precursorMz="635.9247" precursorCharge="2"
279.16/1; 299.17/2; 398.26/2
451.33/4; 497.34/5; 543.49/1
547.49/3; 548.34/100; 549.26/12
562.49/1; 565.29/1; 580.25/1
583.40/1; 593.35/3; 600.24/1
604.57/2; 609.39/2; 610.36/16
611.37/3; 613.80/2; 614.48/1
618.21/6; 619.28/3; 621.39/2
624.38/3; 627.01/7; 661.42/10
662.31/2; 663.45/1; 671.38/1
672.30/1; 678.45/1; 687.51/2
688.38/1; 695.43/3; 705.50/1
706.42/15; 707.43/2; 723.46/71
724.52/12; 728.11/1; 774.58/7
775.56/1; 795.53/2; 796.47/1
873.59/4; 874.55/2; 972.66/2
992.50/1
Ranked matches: {"NAIVVLIPK(tmtpro)": "almost certain"}
Mods: a TMTpro tag on K9; Formula: C54[13C]7H108N12[15N]2O14; Calculated mass: 1269.8345 Da; Precursor error: +0.3 ppm; Cleavages seen: 5 of 8; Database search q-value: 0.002; Protein match: Exosome complex exonuclease RRP44 (DIS3, Q9Y2L1); Protein's organism: Homo sapiens; Measured neutral mass: 1269.835 Da; Residues the ladder does not order: N1-V4
Peak identities:
279.16/1 none; 299.17/2 none; 398.26/2 none
451.33/4 y1; 497.34/5 b5; 543.49/1 none
547.49/3 none; 548.34/100 y2; 549.26/12 y2+i
562.49/1 none; 565.29/1 none; 580.25/1 none
583.40/1 none; 593.35/3 b6-NH3; 600.24/1 none
604.57/2 none; 609.39/2 none; 610.36/16 b6
611.37/3 b6+i; 613.80/2 none; 614.48/1 none
618.21/6 none; 619.28/3 none; 621.39/2 none
624.38/3 none; 627.01/7 p-H2O(2+); 661.42/10 y3
662.31/2 y3+i; 663.45/1 none; 671.38/1 none
672.30/1 none; 678.45/1 none; 687.51/2 none
688.38/1 none; 695.43/3 a7; 705.50/1 none
706.42/15 b7-NH3; 707.43/2 b7-NH3+i; 723.46/71 b7
724.52/12 b7+i; 728.11/1 none; 774.58/7 y4
775.56/1 y4+i; 795.53/2 none; 796.47/1 none
873.59/4 y5; 874.55/2 y5+i; 972.66/2 none
992.50/1 none

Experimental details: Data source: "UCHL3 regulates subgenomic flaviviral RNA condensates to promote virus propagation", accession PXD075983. The specimen is from Homo sapiens. Experimental condition: strain: HEK293; material: streptavidin pulldown of cell lysate; extract: biotinylated proteins (BASU proximity labelling, streptavidin enrichment); mixed conditions: ZIKV sfRNA-BoxB or control RNA motif, Zika virus or mock infection. The proteins had been digested by trypsin. Peptides were fragmented with CID and the spectra were recorded on Q Exactive HF. The fragment scans are low resolution (about ±0.5 m/z).